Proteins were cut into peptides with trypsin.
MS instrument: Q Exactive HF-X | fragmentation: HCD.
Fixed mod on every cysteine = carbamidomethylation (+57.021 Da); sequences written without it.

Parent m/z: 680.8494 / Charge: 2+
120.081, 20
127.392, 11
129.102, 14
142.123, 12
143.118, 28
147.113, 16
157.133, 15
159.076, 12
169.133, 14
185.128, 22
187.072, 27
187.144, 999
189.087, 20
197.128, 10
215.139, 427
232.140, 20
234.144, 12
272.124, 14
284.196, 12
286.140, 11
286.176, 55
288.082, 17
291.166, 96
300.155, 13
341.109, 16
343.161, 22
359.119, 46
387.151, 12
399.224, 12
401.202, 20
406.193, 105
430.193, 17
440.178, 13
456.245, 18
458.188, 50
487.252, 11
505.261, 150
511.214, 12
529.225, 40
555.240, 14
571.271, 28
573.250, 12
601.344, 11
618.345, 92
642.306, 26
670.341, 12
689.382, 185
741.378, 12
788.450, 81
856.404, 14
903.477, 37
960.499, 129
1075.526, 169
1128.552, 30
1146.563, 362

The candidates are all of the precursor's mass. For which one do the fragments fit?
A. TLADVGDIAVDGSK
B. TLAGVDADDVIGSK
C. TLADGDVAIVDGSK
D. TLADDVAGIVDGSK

TLADGDVAIVDGSK, listed as C. Matched b and y ions by option: 12 for A, 8 for B, 16 for C and 12 for D.

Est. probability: 99%
Fragment assignments: 147.113 = y1, 234.144 = y2, 291.166 = y3, 406.193 = y4, 505.261 = y5, 618.345 = y6, 689.382 = y7, 788.450 = y8, 903.477 = y9, 960.499 = y10, 1075.526 = y11, 1146.563 = y12, 215.139 = b2, 286.176 = b3, 401.202 = b4, 573.250 = b6, 129.102 = y1-H2O, 487.252 = y5-H2O, 1128.552 = y12-H2O, 197.128 = b2-H2O, 555.240 = b6-H2O, 187.144 = a2, 157.133 = internal LA-CO, 159.076 = internal AD-CO, 185.128 = internal LA, 187.072 = internal AD, 272.124 = internal GDV, 284.196 = internal VAI, 286.140 = internal DVA, 288.082 = internal DGD, 300.155 = internal LAD, 343.161 = internal GDVA, 359.119 = internal ADGD, 387.151 = internal DGDV, 399.224 = internal DVAI